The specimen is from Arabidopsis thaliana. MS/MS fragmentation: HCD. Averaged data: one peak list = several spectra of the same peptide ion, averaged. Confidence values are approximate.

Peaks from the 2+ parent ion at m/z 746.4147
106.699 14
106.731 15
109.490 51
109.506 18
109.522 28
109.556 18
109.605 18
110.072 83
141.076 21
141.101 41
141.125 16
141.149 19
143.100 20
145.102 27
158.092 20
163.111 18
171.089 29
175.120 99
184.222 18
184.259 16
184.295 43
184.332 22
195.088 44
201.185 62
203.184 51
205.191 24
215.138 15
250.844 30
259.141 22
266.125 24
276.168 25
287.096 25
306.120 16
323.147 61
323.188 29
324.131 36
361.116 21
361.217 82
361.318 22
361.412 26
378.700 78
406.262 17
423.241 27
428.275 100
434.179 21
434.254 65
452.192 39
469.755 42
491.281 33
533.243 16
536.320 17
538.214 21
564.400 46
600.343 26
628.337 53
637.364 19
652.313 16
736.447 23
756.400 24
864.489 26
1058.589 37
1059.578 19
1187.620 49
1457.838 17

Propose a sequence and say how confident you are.
(itraq8)-EGHQVTLFTR
Confidence: 99%
Close rivals: n/a

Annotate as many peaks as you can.
y1+	175.120
y2+	276.168
y3+	423.241
y4+	536.320
y5+	637.364
y6+	736.447
y7+	864.489
y9+	1058.589
b1+	434.254
b2+	491.281
b3+	628.337
b4+	756.400
y1-NH3+	158.092
y2-NH3+	259.141
b6-H2O++	469.755
a1+	406.262
a3+	600.343
internal-GHQ	323.147
immonium H	110.072
y9+ iso1	1059.578

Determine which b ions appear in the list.
b1, b2, b3 and b4.

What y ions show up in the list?
y1, y2, y3, y4, y5, y6, y7 and y9.